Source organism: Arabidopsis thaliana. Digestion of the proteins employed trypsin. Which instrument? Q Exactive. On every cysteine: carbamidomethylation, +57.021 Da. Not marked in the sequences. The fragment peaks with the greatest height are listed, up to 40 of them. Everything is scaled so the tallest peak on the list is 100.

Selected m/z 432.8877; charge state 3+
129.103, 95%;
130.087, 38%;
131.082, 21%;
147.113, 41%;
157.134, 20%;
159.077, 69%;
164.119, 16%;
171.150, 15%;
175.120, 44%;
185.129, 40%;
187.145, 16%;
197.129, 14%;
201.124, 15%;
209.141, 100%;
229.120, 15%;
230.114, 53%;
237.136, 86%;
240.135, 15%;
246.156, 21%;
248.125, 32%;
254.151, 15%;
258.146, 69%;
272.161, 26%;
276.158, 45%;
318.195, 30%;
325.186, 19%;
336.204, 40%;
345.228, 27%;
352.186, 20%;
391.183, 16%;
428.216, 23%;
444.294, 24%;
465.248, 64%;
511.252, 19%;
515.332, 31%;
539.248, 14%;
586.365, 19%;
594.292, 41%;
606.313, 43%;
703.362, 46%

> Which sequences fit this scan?
HVVEEPSKDEK, 0.99

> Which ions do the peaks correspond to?
129.103 [y1-18], 130.087 [y1-17], 147.113 [y1], 201.124 [int. VE-28], 209.141 [a2], 229.120 [int. VE], 237.136 [b2], 258.146 [y2-18], 276.158 [y2], 318.195 [b3-18], 336.204 [b3], 352.186 [y6^2], 391.183 [y3], 428.216 [int. PSKD], 465.248 [b4], 511.252 [b9^2], 594.292 [b5], 606.313 [y5], 703.362 [y6]

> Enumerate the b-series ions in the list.
b2, b3, b4, b5 and b9.

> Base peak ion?
m/z 209.141: a2, the first 2 residues (HV), charge 1+, minus CO.

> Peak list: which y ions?
y1, y2, y3, y5 and y6.